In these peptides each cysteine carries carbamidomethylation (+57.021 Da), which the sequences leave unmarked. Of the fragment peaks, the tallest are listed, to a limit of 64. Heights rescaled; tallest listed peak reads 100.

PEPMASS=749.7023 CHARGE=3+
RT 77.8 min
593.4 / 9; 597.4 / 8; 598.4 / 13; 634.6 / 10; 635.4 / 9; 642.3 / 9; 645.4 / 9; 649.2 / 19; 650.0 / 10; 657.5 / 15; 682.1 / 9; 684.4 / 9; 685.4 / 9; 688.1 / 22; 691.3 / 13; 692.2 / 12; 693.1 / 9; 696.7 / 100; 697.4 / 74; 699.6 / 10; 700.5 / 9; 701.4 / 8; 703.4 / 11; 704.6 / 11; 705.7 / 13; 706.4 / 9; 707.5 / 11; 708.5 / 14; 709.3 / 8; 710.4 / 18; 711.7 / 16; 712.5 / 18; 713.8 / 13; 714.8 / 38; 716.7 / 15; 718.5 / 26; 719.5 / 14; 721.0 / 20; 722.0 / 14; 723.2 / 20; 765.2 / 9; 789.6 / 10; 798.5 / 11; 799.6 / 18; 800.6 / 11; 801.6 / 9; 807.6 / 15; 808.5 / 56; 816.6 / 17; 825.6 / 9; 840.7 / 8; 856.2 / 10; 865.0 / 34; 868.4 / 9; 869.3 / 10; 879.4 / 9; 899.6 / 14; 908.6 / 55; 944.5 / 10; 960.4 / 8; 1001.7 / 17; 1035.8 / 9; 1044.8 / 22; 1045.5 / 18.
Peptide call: SASDASISSGTHGQYSILQTAR(+10.01)
Confidence: 0.99
Next best: none close
Mods: a heavy SILAC label on R22
Error: +2.1 ppm
Backbone bonds with an ion: 8 of 21
From protein: Synaptojanin-2 (SYNJ2, O15056)
Location: 1122-1143
Taxon: Homo sapiens
Precursor neutral mass: 2246.085 Da
Order taken from the database: S1-A2, D4-A5, S9-Y15, S16-I17, L18-R22
Interpreted peaks: y5+ (598.4), y7+ (798.5), y14++ (765.2), y15++ (808.5), y16++ (865.0), y17++ (908.6), y19++ (1001.7), y20+++ (697.4), b17++ (825.6)

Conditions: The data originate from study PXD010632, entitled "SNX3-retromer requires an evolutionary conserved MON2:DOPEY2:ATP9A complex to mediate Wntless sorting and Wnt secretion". Derived from Homo sapiens. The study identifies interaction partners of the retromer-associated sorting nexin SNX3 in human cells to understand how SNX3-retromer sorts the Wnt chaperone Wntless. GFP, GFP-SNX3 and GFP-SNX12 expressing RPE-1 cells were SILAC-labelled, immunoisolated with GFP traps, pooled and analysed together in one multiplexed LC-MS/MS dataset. Sample conditions: strain: RPE-1; material: cell lysate; extract: GFP nanotrap immunoprecipitation; silac channels: GFP (light), GFP-SNX3 (medium), GFP-SNX12 (heavy). The protease here was trypsin. Fragment spectra were generated by CID and measured on LTQ Orbitrap Velos. Fragments were measured at unit resolution, so match them within 0.5 m/z.